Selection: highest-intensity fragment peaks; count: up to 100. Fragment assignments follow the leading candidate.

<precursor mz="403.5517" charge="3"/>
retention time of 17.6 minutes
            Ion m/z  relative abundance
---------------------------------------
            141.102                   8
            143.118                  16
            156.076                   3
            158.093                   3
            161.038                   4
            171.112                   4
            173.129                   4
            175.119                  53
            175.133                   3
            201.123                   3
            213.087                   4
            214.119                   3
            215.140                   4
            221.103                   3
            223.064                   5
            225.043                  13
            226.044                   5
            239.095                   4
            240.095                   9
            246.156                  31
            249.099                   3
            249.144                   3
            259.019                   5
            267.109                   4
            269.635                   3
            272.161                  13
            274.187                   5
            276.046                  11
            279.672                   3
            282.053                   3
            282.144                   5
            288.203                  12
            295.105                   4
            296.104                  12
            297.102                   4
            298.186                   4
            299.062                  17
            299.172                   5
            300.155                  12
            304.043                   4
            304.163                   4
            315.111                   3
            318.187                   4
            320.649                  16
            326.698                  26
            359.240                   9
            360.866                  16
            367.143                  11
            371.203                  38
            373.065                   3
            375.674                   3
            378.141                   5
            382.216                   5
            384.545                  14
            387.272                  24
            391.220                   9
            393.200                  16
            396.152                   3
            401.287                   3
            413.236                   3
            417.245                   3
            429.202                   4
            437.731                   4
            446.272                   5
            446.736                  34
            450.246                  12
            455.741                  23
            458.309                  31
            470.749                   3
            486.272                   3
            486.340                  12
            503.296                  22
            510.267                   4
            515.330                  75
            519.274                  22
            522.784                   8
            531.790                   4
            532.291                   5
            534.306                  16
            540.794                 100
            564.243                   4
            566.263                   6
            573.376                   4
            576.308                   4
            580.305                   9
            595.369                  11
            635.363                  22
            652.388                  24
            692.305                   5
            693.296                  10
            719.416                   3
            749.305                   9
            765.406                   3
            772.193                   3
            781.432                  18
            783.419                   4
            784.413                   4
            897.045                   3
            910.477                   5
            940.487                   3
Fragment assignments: y1+ +R (175.119); y2+ +I (288.203); y3+ +L (401.287); y4+ +G (458.309); y5+ +G (515.330); y6+ +H (652.388); y6++ (326.698); y7+ +E (781.432); y7++ (391.220); y8+ +E (910.477); y8++ (455.741); y8+++ (304.163); b3+ +[Acetyl]-GAK (299.172); y1-NH3+ (158.093); y6-NH3+ (635.363); y6-NH3++ (318.187); y7-H2O++ (382.216); y8-H2O++ (446.736); b3-NH3+ (282.144); internal EEH-H2O (378.141); internal EEH (396.152)
Rank 1: [Acetyl]-GAKEEHGGLIR
Confidence: 55%
Other candidates: GAK[Acetyl]EEHGGLIR (40%)
Localization is not certain.
Observed mass: 1207.633 Da

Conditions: The origin of the sample is Homo sapiens. Sample conditions: run type: fraction series; strain: Jurkat; material: cell lysate; extract: ubiquitinated peptides (COFRADIC enrichment); method: Q Exactive. Digestion enzyme: trypsin. These are HCD spectra.